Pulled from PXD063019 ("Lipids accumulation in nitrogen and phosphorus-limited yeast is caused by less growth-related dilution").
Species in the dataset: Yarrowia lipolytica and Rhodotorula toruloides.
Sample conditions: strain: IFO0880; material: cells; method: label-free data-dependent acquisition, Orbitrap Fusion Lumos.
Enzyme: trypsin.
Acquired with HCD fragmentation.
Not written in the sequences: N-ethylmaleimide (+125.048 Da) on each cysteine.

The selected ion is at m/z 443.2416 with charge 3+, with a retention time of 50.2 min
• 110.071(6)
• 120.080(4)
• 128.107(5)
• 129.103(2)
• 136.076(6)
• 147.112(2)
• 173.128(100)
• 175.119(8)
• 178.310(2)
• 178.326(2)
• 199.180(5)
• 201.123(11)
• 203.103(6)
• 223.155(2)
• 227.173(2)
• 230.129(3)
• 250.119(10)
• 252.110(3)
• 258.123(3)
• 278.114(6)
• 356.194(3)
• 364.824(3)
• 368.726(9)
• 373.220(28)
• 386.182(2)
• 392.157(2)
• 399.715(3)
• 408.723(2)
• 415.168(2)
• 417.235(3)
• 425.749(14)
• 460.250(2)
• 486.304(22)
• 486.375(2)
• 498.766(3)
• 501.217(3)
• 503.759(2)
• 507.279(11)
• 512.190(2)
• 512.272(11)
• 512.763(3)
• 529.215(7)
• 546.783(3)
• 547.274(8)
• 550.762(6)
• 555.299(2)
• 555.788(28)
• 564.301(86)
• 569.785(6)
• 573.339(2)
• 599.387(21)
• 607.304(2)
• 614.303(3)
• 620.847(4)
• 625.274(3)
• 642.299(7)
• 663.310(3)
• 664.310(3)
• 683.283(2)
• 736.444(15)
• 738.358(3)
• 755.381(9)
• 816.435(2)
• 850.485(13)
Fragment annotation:
175.12: y1
373.22: y3
486.30: y4
599.39: y5
736.44: y6
368.73: y6^2
850.49: y7
425.75: y7^2
507.28: y8^2
564.30: y9^2
620.85: y10^2
201.12: b2
356.19: y3-NH3
417.24: y7-NH3^2
498.77: y8-NH3^2
555.30: y9-H2O^2
555.79: y9-NH3^2
173.13: a2
199.18: internal LL-CO
227.17: internal LL
250.12: internal NY-CO
252.11: internal NH
278.11: internal NY
392.16: internal NYN
529.22: internal NYNH
110.07: Imm-H
136.08: Imm-Y
Hits:
1. SINYNHLLPTR - 99%
Modifications: none | Elemental formula: C59H94N18O17 | Mass error: -1.1 ppm | Matched intensity: 77% | Bond coverage: 9 of 10 | Neutral mass: 1326.703 Da | Order taken from the database: P9-T10